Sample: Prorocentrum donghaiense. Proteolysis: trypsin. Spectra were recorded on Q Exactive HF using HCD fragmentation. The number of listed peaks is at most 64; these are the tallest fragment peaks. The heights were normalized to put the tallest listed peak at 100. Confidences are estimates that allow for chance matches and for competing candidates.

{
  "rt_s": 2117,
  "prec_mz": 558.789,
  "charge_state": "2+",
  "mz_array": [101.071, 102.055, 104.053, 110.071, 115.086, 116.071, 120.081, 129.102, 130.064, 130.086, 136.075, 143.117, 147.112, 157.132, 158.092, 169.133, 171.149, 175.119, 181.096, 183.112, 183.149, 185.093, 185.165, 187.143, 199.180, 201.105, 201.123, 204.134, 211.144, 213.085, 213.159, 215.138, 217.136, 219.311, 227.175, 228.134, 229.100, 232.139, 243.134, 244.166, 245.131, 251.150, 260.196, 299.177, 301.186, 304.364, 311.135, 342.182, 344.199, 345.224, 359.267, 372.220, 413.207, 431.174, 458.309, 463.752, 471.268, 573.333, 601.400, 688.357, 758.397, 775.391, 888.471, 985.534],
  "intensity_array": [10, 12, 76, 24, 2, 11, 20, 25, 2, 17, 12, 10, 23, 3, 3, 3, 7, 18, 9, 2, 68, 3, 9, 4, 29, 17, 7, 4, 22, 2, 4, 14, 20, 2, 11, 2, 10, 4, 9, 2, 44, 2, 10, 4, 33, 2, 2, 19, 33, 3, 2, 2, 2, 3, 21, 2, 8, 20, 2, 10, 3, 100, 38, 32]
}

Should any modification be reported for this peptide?
None.

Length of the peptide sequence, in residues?
The peptide is 10 residues long.

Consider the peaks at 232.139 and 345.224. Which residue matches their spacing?
It works out to 113.085, which fits leucine or isoleucine (L/I) (residue mass 113.084).

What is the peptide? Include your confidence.
  MPISDDLLGR, 0.99

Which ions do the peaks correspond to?
104.05,imm. M
158.09,y1-NH3
175.12,y1
201.11,a2
229.10,b2
232.14,y2
342.18,b3
345.22,y3
431.17,int ISDD
458.31,y4
573.33,y5
688.36,y6
775.39,y7
888.47,y8
985.53,y9

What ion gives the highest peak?
m/z 775.391 is due to y7, that is, the last 7 residues (SDDLLGR), charge 1+.